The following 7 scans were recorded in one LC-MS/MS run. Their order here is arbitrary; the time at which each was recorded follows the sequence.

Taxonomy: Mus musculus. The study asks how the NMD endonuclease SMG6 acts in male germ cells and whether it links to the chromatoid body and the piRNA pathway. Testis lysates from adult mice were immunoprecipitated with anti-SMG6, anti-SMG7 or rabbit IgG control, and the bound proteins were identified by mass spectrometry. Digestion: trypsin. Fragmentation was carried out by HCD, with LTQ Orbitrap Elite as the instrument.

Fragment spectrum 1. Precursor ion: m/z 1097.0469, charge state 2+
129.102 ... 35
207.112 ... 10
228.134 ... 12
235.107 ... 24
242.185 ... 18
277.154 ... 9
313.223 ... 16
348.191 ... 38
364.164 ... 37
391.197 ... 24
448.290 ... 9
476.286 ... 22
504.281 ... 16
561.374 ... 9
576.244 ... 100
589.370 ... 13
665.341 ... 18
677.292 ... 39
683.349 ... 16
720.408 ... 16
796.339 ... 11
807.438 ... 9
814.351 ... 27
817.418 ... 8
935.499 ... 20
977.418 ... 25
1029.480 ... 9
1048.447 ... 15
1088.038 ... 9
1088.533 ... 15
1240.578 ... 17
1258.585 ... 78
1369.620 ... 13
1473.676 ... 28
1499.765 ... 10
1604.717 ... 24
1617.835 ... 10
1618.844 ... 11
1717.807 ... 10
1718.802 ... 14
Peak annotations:
ion	m/z
y1-H2O	129.102
internal-AY-CO	207.112
internal-AY	235.107
b2	242.185
internal-YL	277.154
b3	313.223
internal-AYL	348.191
y3	364.164
a4	448.290
b4	476.286
a5	561.374
y5	576.244
b5	589.370
y6	677.292
internal-PLAYHT	683.349
b6	720.408
y7-H2O	796.339
b7	807.438
y7	814.351
b8	935.499
y8	977.418
y9	1048.447
precursor-H2O 2+	1088.038
precursor-NH3 2+	1088.533
y11-H2O	1240.578
y11	1258.585
y12-NH3	1369.620
y13	1473.676
b13-NH3	1499.765
y14	1604.717
b14	1617.835
b14 isotope	1618.844
y15	1717.807
y15 isotope	1718.802
Likeliest peptide: LKAYLMSQPLAYHTPDC[Carbamidomethyl]GK - 99%
Recorded at 17.4 min

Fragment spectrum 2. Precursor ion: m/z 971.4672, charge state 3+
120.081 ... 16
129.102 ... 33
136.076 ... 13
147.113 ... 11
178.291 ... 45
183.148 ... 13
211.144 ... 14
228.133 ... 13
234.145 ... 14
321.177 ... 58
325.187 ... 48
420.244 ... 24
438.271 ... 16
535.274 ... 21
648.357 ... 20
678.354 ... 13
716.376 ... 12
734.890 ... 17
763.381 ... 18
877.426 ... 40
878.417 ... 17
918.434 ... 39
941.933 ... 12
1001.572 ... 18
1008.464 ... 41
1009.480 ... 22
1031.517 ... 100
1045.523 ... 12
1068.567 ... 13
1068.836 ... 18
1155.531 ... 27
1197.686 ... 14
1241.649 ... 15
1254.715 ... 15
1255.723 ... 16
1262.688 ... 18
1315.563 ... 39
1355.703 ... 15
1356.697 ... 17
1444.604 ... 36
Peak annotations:
ion	m/z
immonium F	120.081
y1-H2O	129.102
y1	147.113
internal-LP-CO	183.148
internal-LP	211.144
internal-LN	228.133
y2	234.145
y3	321.177
internal-PLN	325.187
y4	420.244
internal-LPLN	438.271
y5	535.274
y6	648.357
b13 2+	678.354
b7	716.376
b14 2+	734.890
y7	763.381
y8	877.426
b9	918.434
y9	1008.464
b18-H2O 2+	1009.480
b10	1031.517
y10	1155.531
b12	1241.649
y11	1315.563
b13	1355.703
b13 isotope	1356.697
y12	1444.604
Likeliest peptide: KLMSANASDLPLNIEC[Carbamidomethyl]FMNDLDVSSK - 99%
Recorded at 34.7 min

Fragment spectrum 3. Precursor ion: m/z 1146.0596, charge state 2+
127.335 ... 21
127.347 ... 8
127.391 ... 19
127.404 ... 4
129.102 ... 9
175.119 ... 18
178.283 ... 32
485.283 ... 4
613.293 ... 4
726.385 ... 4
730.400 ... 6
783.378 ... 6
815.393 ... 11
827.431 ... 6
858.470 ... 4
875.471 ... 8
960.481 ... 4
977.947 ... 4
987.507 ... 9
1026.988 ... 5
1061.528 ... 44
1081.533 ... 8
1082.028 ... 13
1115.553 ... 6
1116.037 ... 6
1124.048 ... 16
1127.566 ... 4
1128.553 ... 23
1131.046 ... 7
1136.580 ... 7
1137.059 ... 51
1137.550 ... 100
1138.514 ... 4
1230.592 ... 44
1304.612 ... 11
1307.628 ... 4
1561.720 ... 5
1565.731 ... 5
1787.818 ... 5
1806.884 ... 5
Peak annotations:
ion	m/z
y1	175.119
internal-ISRQ	485.283
y5	613.293
y6	726.385
b6	730.400
b13 2+	783.378
b7	858.470
y8	960.481
b8	987.507
y9	1061.528
y18 2+	1082.028
b9	1115.553
precursor-H2O 2+	1137.059
precursor-NH3 2+	1137.550
b10	1230.592
y11	1304.612
y13	1561.720
b13	1565.731
y15-NH3	1787.818
Likeliest peptide: KMNISRQEQDTYALSSYTR - 99%
Recorded at 14.9 min

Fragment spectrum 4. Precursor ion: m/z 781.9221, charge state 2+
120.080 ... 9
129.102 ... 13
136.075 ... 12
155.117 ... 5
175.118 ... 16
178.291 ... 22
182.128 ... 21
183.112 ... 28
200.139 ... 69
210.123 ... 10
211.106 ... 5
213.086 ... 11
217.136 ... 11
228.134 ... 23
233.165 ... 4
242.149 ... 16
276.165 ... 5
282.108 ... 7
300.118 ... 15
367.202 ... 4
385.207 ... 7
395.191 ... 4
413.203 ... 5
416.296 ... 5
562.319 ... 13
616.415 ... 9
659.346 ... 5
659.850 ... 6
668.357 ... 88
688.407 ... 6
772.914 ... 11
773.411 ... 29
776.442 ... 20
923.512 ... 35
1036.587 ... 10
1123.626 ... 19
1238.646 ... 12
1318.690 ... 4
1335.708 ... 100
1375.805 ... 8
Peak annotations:
ion	m/z
immonium F	120.080
y1	175.118
a2	200.139
b2-H2O	210.123
b2-NH3	211.106
internal-PD	213.086
b2	228.134
internal-PDS-H2O	282.108
internal-PDS	300.118
internal-PDSL	413.203
y3	416.296
y9 2+	562.319
y5	616.415
y11-H2O 2+	659.346
y11-NH3 2+	659.850
y11 2+	668.357
precursor-H2O 2+	772.914
precursor-NH3 2+	773.411
y6	776.442
y7	923.512
y8	1036.587
y9	1123.626
y10	1238.646
y11-NH3	1318.690
y11	1335.708
Likeliest peptide: QVPDSLFC[Carbamidomethyl]SLLKR - 99%
Recorded at 25.2 min

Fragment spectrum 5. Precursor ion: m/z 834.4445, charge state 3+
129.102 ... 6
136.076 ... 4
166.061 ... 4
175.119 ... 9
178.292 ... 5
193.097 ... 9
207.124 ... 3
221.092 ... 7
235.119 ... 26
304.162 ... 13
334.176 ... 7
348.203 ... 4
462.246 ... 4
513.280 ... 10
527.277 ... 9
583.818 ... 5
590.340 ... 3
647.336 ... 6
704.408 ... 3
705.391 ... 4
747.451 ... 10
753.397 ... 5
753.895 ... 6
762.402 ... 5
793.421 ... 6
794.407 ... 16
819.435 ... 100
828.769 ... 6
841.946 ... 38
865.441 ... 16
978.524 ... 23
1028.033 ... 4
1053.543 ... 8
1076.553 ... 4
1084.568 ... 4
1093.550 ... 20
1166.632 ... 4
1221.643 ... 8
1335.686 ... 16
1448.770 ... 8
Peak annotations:
ion	m/z
immonium Y	136.076
y1	175.119
a2	193.097
internal-PH-CO	207.124
b2	221.092
internal-PH	235.119
y2	304.162
b3	334.176
internal-PHL	348.203
internal-PHLN	462.246
b9 2+	527.277
b10 2+	583.818
internal-PHLNK	590.340
y5	647.336
b6	704.408
b13-H2O 2+	753.397
b13-NH3 2+	753.895
b13 2+	762.402
y13 2+	793.421
y6	794.407
b7	819.435
precursor-NH3 3+	828.769
y14 2+	841.946
y7	865.441
y8	978.524
y17 2+	1028.033
b9	1053.543
y18 2+	1084.568
y9	1093.550
b10	1166.632
y10	1221.643
y11	1335.686
y12	1448.770
Likeliest peptide: GYLLTRDPHLNKDLAFTLEER - 99%
Recorded at 21.9 min

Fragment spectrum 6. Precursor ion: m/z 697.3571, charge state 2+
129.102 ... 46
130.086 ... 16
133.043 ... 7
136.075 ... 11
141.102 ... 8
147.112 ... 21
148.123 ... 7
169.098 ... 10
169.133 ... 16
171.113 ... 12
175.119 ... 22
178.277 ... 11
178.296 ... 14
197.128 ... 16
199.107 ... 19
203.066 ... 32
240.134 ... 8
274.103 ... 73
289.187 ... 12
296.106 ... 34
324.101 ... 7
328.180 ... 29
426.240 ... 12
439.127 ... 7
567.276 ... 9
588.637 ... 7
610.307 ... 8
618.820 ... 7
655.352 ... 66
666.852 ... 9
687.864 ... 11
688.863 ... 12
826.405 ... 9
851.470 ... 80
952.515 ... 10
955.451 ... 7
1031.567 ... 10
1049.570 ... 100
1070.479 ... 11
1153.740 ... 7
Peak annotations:
ion	m/z
internal-AP-CO	141.102
internal-AP	169.098
internal-PV-CO	169.133
internal-PT-CO	171.113
y1	175.119
internal-PV	197.128
internal-PT	199.107
b2	203.066
internal-AAP	240.134
b3	274.103
y8 2+	426.240
y6	655.352
y8	851.470
y9	952.515
y10-H2O	1031.567
y10	1049.570
Likeliest peptide: SDAAPTPVPQSAPR - 99%
Recorded at 10.3 min

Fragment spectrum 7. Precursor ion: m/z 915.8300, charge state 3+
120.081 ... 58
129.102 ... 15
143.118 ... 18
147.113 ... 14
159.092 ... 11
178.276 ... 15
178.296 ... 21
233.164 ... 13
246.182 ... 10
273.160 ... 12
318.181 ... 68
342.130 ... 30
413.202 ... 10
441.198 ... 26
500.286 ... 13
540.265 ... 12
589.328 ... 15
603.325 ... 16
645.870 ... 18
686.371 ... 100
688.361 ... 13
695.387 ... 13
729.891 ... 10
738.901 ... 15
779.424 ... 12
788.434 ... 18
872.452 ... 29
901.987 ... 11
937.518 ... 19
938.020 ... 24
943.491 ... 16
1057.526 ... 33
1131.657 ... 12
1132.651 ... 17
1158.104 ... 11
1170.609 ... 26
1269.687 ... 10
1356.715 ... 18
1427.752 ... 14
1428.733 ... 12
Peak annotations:
ion	m/z
immonium F	120.081
y1-H2O	129.102
a2	143.118
y1	147.113
immonium W	159.092
y2	246.182
b3	318.181
internal-PED	342.130
internal-PEDV	441.198
b5-H2O	500.286
internal-PEDVV	540.265
y5	589.328
b11 2+	603.325
y6	686.371
b13 2+	695.387
b14-H2O 2+	729.891
b14 2+	738.901
b15-H2O 2+	779.424
b15 2+	788.434
y7	872.452
b17 2+	901.987
b18 2+	937.518
b18 2+ isotope	938.020
y8	943.491
y9	1057.526
y21 2+	1158.104
y10	1170.609
y11	1269.687
y12	1356.715
y13	1427.752
Likeliest peptide: GLFISIHDKGHIASVLNAWPEDVVK - 99%
Recorded at 25.9 min